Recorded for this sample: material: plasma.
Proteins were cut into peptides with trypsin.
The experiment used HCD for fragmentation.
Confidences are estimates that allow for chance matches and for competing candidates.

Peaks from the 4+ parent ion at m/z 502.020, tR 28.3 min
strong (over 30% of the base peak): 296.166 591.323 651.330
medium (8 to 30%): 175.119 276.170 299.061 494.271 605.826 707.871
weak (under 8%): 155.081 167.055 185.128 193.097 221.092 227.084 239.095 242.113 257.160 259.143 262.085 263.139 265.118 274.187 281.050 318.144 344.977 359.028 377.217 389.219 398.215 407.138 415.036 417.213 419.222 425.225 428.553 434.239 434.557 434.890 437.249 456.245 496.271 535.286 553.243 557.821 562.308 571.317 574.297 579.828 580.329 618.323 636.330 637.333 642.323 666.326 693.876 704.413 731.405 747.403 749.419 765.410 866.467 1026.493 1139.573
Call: FKTGTTLKYTC[Carbamidomethyl]LPGYVR
Confidence: 0.99
Mods: carbamidomethylation on C11; Chemical formula: C92H145N23O25S; Explained intensity: 75%; Cleavages seen: 13 of 16; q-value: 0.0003; Precursor neutral mass: 2004.051 Da; Order not fixed by the main ion series: F1-K2, K8-T10
Explained peaks: 155.081 int(PG), 175.119 y(1), 193.097 int(GY-28), 221.092 int(GY), 257.160 y(2)-17, 259.143 b(2)-17, 262.085 int(TC[Carbamidomethyl]), 263.139 int(YV), 265.118 int(YT), 274.187 y(2), 276.170 b(2), 296.166 y(5)^2+, 318.144 int(PGY), 377.217 b(3), 417.213 b(4)-17, 434.239 b(4), 434.557 b(11)^3+, 434.890 b(11)^3+ M+1, 437.249 y(3), 494.271 y(4), 535.286 b(5), 553.243 int(KYTC[Carbamidomethyl]), 562.308 b(10)-18^2+, 571.317 b(10)^2+, 574.297 y(5)-17, 591.323 y(5), 618.323 b(6)-18, 636.330 b(6), 642.323 b(11)-18^2+, 651.330 b(11)^2+, 704.413 y(6), 707.871 b(12)^2+, 731.405 b(7)-18, 749.419 b(7)